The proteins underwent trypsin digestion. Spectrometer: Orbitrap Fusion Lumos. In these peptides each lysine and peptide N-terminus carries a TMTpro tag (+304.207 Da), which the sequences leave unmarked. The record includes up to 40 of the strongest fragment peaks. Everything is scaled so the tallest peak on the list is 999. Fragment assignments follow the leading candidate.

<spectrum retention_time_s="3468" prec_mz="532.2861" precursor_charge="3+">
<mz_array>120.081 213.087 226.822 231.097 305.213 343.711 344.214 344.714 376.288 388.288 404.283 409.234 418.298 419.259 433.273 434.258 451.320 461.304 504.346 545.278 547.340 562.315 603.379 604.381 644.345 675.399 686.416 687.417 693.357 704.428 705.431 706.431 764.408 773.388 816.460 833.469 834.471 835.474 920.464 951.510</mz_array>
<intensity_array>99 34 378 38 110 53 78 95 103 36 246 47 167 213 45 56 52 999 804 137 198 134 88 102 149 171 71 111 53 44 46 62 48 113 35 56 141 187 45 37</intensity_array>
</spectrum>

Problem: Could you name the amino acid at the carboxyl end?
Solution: R (arginine).

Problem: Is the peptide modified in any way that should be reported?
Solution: No reportable modification.

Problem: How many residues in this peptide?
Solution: Number of residues: 10.

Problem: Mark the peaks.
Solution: {"b2": 547.340, "b3": 675.399, "b1": 418.298, "y5": 644.345, "y4": 545.278, "y6": 773.388, "intact tag": 305.213, "imm. F": 120.081, "y7": 920.464, "b5": 951.510}

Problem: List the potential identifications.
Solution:
* LEQFEVNQQR (99%)